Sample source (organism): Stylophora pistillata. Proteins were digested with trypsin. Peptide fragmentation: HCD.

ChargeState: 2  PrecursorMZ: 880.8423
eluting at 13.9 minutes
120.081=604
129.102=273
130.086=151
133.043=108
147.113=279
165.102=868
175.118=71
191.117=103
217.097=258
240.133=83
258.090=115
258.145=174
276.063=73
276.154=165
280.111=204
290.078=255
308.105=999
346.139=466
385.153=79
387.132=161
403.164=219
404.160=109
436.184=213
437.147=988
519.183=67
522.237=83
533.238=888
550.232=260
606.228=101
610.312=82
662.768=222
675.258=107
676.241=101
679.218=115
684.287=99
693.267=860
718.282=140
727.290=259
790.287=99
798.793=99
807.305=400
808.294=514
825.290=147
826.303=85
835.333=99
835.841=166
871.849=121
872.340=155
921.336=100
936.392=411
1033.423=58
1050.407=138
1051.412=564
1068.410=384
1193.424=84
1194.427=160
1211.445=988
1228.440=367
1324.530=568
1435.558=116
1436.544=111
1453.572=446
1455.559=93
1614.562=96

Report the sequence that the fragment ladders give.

Neutral mass 1759.670 Da (precursor m/z 880.8423, 2+).

The y ladder begins at 19.018 (water plus a proton) and is read from the C-terminus:
y1 147.113: +128.095 = K
y2 276.154: +129.041 = E
y3 436.184: +160.030 = C(+57.02)
y4 533.238: +97.054 = P
y5 693.267: +160.029 = C(+57.02)
y6 808.294: +115.027 = D
y7 936.392: +128.098 = K
y8 1051.412: +115.020 = D
y9 1211.445: +160.033 = C(+57.02)
y10 1324.530: +113.085 = L/I
y11 1453.572: +129.042 = E
Between the last y ion and the whole peptide (MH+): 307.11 = maybe C(+57.02) + F; order not shown

b series, N-terminal end first, starting from the mass of a proton (1.007):
b2 308.105: +307.098 = maybe C(+57.02) + F; order not shown
b3 437.147: +129.042 = E
b4 550.232: +113.085 = L/I
b6 825.290: +275.058 = maybe C(+57.02) + D; order not shown
b8 1068.410: +243.120 = maybe D + K, or G + W, or R + S; order not shown
b9 1228.440: +160.030 = C(+57.02)
b(n) 1614.562: +386.122 = a stretch that the mass alone does not identify
Delta (MH+ - H2O - last b): 128.10 = K

Result: [gap 307.098]ELC[Carbamidomethyl]DKDC[Carbamidomethyl]PC[Carbamidomethyl]EK, incomplete where a mass is shown. Read L as L or I.

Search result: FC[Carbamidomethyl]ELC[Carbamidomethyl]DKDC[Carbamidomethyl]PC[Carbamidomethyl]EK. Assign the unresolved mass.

- FC[Carbamidomethyl]: calculated 307.099, observed 307.098
Calculated mass 1759.667 Da; observed 1759.670 Da.

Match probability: 0.99
Fragment ions: 120.081 = F immonium | 129.102 = y1-H2O | 130.086 = y1-NH3 | 133.043 = C(cam) immonium | 147.113 = y1 | 258.090 = C[Carbamidomethyl]P internal | 258.145 = y2-H2O | 276.063 = C[Carbamidomethyl]D internal | 276.154 = y2 | 280.111 = a2 | 290.078 = C[Carbamidomethyl]E internal | 308.105 = b2 | 385.153 = C[Carbamidomethyl]EL-H2O internal | 387.132 = PC[Carbamidomethyl]E internal | 403.164 = C[Carbamidomethyl]EL internal | 404.160 = C[Carbamidomethyl]DK internal | 436.184 = y3 | 437.147 = b3 | 519.183 = C[Carbamidomethyl]DKD internal | 522.237 = a4 | 533.238 = y4 | 550.232 = b4 | 606.228 = y9^2 | 662.768 = y10^2 | 675.258 = y5-H2O | 676.241 = y5-NH3 | 693.267 = y5 | 718.282 = y11-H2O^2 | 727.290 = y11^2 | 790.287 = y6-H2O | 807.305 = y12^2 | 808.294 = y6 | 825.290 = b6 | 936.392 = y7 | 1050.407 = b8-H2O | 1051.412 = y8 | 1068.410 = b8 | 1194.427 = y9-NH3 | 1211.445 = y9 | 1228.440 = b9 | 1324.530 = y10 | 1435.558 = y11-H2O | 1436.544 = y11-NH3 | 1453.572 = y11 | 1614.562 = b12